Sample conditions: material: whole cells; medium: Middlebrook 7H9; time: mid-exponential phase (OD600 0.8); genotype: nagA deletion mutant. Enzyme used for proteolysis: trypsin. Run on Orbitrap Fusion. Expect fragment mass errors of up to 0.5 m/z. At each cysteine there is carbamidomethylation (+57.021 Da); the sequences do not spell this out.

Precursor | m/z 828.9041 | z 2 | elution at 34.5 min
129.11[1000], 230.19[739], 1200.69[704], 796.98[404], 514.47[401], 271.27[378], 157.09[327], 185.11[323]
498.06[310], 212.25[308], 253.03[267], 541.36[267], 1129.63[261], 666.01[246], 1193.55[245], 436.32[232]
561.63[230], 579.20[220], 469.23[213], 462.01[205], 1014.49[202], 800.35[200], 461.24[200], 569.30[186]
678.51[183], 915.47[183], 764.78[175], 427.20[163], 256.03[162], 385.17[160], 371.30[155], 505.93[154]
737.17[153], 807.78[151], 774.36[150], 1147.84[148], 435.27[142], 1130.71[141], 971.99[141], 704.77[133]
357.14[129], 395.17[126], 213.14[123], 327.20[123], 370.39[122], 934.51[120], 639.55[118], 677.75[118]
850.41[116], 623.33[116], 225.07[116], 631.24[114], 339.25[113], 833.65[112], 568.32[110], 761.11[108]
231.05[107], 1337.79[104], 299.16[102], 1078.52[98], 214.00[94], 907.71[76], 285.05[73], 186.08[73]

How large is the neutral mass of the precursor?
Mass (neutral) 1655.794 Da, computed as (m/z − 1.00728) × 2.

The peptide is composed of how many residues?
15 residues.

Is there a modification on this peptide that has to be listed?
Yes, as follows: oxidation on M14.

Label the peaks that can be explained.
435.27 -> y3, 850.41 -> y7, 1078.52 -> y9, 1193.55 -> y10, 666.01 -> y11²⁺, 737.17 -> y13²⁺, 185.11 -> b2, 256.03 -> b3, 327.20 -> b4, 579.20 -> b6, 678.51 -> b7, 157.09 -> a2, 299.16 -> a4, 436.32 -> a5

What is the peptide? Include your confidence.
AIAAHDVEQATDIM(ox)R, 99%

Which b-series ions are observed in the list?
b2, b3, b4, b6 and b7.

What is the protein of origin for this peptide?
GntR-family transcriptional regulator (MSMEI_0163, I7G2L2), residues 260 to 274; it is shared, with other genes numbering 1.